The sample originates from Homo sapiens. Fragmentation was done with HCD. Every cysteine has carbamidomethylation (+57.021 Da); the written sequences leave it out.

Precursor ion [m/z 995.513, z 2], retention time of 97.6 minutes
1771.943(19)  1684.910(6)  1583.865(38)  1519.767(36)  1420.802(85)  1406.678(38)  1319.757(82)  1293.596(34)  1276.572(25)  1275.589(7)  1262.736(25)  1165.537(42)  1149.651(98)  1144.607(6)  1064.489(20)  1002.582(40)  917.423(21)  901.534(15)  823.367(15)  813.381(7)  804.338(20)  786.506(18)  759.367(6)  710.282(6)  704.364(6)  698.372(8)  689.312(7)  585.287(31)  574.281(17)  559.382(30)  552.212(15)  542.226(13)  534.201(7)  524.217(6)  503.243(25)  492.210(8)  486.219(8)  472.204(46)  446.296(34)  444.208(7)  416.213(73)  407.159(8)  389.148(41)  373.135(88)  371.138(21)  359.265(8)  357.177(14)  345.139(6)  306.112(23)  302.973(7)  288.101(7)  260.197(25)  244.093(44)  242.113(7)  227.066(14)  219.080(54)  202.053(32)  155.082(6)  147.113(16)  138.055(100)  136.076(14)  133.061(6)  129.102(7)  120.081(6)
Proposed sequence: AM[+15.9949]STYTGIFTDQVLSVLK
Confidence: 99%
Theoretical neutral mass: 1989.0129 Da
Intensity explained: 51%
Bond coverage: 15 of 17
Measured neutral mass: 1989.011 Da
Peak annotations:
y10 1149.65
y13 1420.80
y12 1319.76
b2 219.08
int DQ 244.09
b4-H2O 389.15
y9 1002.58
y14 1583.87
y4 446.30
y5 559.38
y2 260.20
y11 1262.74
b3 306.11
y16 1771.94
y7 786.51
y1 147.11
y8 901.53
b5-H2O 552.21
b8-H2O 823.37
imm(Y) 136.08
int FTDQ 492.21
y3 359.27
b4 407.16
y1-H2O 129.10
b3-H2O 288.10
int TDQV 444.21
b3-CH4SO 242.11
imm(F) 120.08
y15 1684.91
b7-H2O 710.28
int TDQ 345.14
b2-CH4SO 155.08